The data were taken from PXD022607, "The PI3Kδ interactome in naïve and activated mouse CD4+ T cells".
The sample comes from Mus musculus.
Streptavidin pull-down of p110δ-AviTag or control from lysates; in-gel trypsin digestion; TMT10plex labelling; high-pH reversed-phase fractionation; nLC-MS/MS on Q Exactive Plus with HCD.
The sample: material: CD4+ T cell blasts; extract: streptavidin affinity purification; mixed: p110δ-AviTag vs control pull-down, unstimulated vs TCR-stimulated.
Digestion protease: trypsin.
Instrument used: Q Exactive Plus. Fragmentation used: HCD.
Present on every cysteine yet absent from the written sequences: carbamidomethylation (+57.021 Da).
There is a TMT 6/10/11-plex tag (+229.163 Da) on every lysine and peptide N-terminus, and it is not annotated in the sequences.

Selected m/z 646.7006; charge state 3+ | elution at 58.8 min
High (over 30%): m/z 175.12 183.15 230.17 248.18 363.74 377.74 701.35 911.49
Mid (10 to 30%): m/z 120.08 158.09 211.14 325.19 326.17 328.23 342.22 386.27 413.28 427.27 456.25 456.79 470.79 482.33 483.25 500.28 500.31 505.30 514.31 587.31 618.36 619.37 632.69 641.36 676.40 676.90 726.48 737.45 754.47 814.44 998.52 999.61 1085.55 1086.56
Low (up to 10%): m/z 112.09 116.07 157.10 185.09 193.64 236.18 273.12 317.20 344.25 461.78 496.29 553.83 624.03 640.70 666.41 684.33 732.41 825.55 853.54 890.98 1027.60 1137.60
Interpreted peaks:
m/z 175.12: y_1
m/z 500.28: y_4
m/z 587.31: y_5
m/z 701.35: y_6
m/z 814.44: y_7
m/z 911.49: y_8
m/z 456.25: y_8++
m/z 998.52: y_9
m/z 1085.55: y_10
m/z 386.27: b_1
m/z 193.64: b_1++
m/z 342.22: b_4++
m/z 754.47: b_5
m/z 377.74: b_5++
m/z 853.54: b_6
m/z 427.27: b_6++
m/z 470.79: b_7++
m/z 1027.60: b_8
m/z 514.31: b_8++
m/z 619.37: b_10++
m/z 676.40: b_11++
m/z 158.09: y_1-NH3
m/z 273.12: y_2-NH3
m/z 483.25: y_4-NH3
m/z 684.33: y_6-NH3
m/z 482.33: b_2-NH3
m/z 666.41: b_4-NH3
m/z 737.45: b_5-NH3
m/z 461.78: b_7-H2O++
m/z 505.30: b_8-H2O++
m/z 553.83: b_9-H2O++
m/z 726.48: a_5
m/z 825.55: a_6
m/z 999.61: a_8
m/z 640.70: precursor-H2O+++
m/z 157.10: internal PS-CO
m/z 183.15: internal IP-CO
m/z 185.09: internal PS
m/z 211.14: internal IP
m/z 325.19: internal PLN
m/z 326.17: internal PLD
m/z 112.09: immonium R-NH3
m/z 230.17: whole tag
m/z 676.90: b_11++ isotope
m/z 1086.56: y_10 isotope
Top hit: RIPSAVSSPLNSPLDR
Assignment confidence: 99%
Other candidates: -
Modified residues: only the fixed ones; Formula: C81[13C]4H145N24[15N]O26; Monoisotopic mass: 1937.0897 Da; Explained intensity: 75%; Bonds covered: 11 of 15; Stretches of unproven order: I2-S4, P13-D15